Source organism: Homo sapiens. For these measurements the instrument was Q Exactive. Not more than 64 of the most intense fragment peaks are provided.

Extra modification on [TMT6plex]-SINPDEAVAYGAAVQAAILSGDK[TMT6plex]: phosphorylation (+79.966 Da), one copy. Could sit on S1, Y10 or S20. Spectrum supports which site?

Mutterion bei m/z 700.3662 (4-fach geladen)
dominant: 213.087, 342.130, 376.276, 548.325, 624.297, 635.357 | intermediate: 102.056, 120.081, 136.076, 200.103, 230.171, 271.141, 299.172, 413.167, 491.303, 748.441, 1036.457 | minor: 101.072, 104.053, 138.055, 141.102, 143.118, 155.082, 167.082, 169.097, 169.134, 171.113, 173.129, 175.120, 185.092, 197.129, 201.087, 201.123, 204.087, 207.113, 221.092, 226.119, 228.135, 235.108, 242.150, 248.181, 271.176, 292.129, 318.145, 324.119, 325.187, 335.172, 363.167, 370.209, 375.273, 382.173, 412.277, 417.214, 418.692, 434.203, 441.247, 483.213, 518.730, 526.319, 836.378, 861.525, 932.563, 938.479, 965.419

Placement on S1 fits b3 at 624.297, b5 at 836.378 and b7 at 1036.457; placement on Y10 does not. Localization to S1 is in line with b3 at 624.297, y4 at 635.357 and y5 at 748.441; localization to S20 is not. The modified residue is S1: [TMT6plex]-S[Phospho]INPDEAVAYGAAVQAAILSGDK[TMT6plex].

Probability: 99%
Peak assignments:
y1 376.28
y2 491.30
y3 548.33
y4 635.36
y5 748.44
y6 861.53
y7 932.56
b3 624.30
b5 836.38
b6 965.42
b7 1036.46
b2-H3PO4 412.28
b3-H3PO4 526.32
b7-H3PO4 938.48
internal-AV-CO 143.12
internal-AV 171.11
internal-LS-CO 173.13
internal-PD-CO 185.09
internal-QA 200.10
internal-EA 201.09
internal-LS 201.12
internal-AY-CO 207.11
internal-PD 213.09
internal-YG 221.09
internal-IN 228.14
internal-AY 235.11
internal-AVA 242.15
internal-QAA 271.14
internal-AYG 292.13
internal-AVQ 299.17
internal-PDE-H2O 324.12
internal-INP 325.19
internal-PDE 342.13
internal-AYGA 363.17
internal-AAVQ 370.21
internal-PDEA 413.17
imm(Q) 101.07
imm(E) 102.06
imm(Y) 136.08
intact tag 230.17